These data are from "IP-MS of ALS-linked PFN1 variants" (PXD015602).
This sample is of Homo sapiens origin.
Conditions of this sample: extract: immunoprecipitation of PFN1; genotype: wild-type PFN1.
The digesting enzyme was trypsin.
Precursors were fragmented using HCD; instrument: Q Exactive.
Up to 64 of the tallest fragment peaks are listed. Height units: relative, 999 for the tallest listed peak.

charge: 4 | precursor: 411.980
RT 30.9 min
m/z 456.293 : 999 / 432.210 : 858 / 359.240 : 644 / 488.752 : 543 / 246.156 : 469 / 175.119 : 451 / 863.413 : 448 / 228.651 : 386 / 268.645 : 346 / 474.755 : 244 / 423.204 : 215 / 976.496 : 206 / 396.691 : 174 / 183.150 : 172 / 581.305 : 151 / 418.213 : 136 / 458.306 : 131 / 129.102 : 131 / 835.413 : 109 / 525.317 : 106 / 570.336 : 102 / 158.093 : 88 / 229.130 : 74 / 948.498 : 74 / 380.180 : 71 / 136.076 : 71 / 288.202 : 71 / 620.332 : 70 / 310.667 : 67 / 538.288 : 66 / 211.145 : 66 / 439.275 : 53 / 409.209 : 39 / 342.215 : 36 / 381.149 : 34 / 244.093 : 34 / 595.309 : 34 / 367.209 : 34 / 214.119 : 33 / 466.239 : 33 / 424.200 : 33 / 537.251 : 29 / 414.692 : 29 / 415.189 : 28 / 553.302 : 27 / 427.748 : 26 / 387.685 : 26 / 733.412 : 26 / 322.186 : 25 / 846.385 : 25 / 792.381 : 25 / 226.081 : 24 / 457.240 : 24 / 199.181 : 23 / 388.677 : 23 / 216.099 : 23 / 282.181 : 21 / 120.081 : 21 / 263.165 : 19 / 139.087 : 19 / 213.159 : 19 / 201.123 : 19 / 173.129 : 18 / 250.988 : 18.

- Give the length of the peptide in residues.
  Peptide length = 15 residues.

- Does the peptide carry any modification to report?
  Nope.

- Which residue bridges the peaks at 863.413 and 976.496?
  The residue matching the gap of 113.083 is leucine or isoleucine (L/I), residue mass 113.084.

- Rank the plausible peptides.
  NEHRPASALVNPLAR, very high

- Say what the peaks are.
  175.12 (y1), 246.16 (y2), 359.24 (y3), 456.29 (y4), 228.65 (y4^2), 570.34 (y5), 244.09 (b2), 381.15 (b3), 537.25 (b4), 792.38 (b7), 396.69 (b7^2), 863.41 (b8), 432.21 (b8^2), 976.50 (b9), 488.75 (b9^2), 538.29 (b10^2), 595.31 (b11^2), 158.09 (y1-NH3), 229.13 (y2-NH3), 342.22 (y3-NH3), 226.08 (b2-H2O), 387.69 (b7-H2O^2), 846.39 (b8-NH3), 423.20 (b8-H2O^2), 216.10 (a2), 835.41 (a8), 948.50 (a9), 183.15 (int. PL-CO), 211.15 (int. PL), 213.16 (int. LV), 214.12 (int. VN), 282.18 (int. PLA)